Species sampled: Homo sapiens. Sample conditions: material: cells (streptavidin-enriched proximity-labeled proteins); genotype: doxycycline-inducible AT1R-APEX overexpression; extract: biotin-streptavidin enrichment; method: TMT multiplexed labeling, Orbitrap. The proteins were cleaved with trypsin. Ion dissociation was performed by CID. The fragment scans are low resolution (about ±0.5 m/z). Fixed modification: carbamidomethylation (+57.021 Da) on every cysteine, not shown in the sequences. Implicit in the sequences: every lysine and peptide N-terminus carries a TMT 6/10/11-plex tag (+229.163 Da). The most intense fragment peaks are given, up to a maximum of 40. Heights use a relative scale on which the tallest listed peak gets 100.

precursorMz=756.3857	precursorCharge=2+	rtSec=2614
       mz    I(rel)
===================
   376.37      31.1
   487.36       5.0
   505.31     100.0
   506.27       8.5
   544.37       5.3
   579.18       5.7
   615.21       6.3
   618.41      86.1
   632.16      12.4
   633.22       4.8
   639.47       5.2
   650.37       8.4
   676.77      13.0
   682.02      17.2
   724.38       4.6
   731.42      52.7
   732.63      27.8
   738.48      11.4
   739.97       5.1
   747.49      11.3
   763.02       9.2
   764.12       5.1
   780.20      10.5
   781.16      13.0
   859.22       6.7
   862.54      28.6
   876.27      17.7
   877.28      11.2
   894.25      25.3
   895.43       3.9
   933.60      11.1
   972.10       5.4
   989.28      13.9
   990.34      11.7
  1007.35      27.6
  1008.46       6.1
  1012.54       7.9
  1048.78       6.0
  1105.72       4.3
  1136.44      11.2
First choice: DCLTCQEK (90%)
Formula: C56[13C]8H108N14[15N]2O21S2; Calculated mass: 1510.7525 Da; Error: +2.8 ppm; Share of listed intensity explained: 49%; Bonds covered: 3 of 7; Protein: Prepronociceptin (PNOC, Q13519); Residues: 24-31; Observed mass: 1510.757 Da; Order not shown by the fragments: D1-L3, T4-Q6
Ions assigned: y2 at 505.31, b3 at 618.41, y1 at 376.37, b6 or y6 at 1007.35, y5 at 894.25, b6-H2O at 989.28, p-H2O++ at 747.49, b7 at 1136.44, y2 iso1 at 506.27, y3-H2O at 615.21, y5 iso1 at 895.43